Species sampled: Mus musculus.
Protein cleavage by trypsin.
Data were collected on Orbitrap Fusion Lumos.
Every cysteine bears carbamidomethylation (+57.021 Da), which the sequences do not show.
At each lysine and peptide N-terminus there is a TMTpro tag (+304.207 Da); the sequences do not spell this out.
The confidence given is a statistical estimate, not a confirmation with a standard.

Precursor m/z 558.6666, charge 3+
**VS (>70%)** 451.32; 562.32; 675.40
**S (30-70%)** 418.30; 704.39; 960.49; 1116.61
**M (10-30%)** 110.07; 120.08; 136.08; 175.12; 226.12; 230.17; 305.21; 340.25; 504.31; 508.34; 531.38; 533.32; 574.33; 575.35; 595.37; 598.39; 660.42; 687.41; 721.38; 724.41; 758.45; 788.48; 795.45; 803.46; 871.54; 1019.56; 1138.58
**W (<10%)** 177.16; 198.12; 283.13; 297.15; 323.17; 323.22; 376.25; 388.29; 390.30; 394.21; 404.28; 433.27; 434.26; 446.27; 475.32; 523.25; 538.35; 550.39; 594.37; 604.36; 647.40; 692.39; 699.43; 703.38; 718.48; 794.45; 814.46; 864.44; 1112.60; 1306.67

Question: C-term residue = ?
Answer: That is arginine (R).

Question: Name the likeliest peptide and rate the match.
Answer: AQAEVLALQASLR [secure]

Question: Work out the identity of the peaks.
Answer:
704.39 → b4
305.21 → whole tag
758.45 → y7
803.46 → b5
687.41 → y6
575.35 → b3
871.54 → y8
504.31 → b2
574.33 → y5
175.12 → y1
376.25 → b1
446.27 → y4
Another precursor seems to contribute: GAEILADTFK, charge 3, m/z 558.33; its peaks: b2 433.27, y1 451.32, b3 562.32, y2 598.39, b4 675.40, y3 699.43, b5 788.48, y4 814.46